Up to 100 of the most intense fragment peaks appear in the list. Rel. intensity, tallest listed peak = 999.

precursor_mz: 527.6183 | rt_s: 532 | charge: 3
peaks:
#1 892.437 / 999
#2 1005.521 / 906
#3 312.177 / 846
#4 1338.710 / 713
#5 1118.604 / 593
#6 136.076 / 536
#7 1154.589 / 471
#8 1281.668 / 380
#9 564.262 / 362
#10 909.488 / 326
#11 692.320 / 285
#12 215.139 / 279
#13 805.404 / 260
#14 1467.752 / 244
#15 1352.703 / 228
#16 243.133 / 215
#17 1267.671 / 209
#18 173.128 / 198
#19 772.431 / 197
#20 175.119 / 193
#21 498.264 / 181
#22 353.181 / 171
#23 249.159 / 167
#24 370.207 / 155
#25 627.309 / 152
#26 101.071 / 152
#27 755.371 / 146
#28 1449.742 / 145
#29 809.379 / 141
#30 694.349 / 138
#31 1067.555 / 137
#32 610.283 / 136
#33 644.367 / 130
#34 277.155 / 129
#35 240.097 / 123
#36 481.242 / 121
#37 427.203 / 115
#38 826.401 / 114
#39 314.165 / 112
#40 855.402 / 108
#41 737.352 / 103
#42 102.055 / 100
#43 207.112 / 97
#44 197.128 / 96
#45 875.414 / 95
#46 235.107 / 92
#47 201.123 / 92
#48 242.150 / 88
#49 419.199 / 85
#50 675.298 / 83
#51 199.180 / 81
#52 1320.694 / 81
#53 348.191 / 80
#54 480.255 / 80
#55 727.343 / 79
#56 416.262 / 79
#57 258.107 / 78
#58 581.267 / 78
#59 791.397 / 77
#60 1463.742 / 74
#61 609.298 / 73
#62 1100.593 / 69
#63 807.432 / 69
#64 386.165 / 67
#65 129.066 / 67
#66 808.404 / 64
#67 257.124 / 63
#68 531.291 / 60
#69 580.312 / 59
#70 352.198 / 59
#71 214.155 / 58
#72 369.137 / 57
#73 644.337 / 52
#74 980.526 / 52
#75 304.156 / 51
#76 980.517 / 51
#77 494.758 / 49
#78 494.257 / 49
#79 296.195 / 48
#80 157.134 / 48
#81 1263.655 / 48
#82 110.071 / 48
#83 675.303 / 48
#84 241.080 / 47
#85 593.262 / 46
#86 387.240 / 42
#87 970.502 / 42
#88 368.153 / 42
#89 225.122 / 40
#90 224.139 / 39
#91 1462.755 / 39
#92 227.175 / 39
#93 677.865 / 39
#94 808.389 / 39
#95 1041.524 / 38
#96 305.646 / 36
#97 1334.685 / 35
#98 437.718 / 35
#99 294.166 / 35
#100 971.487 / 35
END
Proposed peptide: LEALSSAHQLDQLR
Match confidence: 99%
PTMs: none | Calculated monoisotopic mass: 1579.8318 Da | Precursor error: +0.8 ppm | Explained intensity: 26% | Bonds covered: 12 of 13
Annotated peaks: y1 at 175.119; y3 at 416.262; y4 at 531.291; y5 at 644.367; y6 at 772.431; y7 at 909.488; y8 at 980.526; y9 at 1067.555; y10 at 1154.589; y11 at 1267.671; y12 at 1338.710; y13 at 1467.752; b2 at 243.133; y12-H2O at 1320.694; y13-H2O at 1449.742; b2-H2O at 225.122; b8-H2O at 791.397; a2 at 215.139; Imm-Q at 101.071; Imm-E at 102.055; Imm-H at 110.071
Looks chimeric with: QLQQEQAYLLSLQHDHR (4+, m/z 527.52): b2 at 242.150; y2 at 312.177; b3 at 370.207; y3 at 427.203; b4 at 498.264; y4 at 564.262; b5 at 627.309; y5 at 692.320; b6 at 755.371; y6 at 805.404; b7 at 826.401; y7 at 892.437; y8 at 1005.521; y9 at 1118.604; y10 at 1281.668; y11 at 1352.703

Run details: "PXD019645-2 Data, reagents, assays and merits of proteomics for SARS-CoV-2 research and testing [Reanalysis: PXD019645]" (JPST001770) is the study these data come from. The sample was digested using trypsin. Acquisition was done on Orbitrap Fusion Lumos.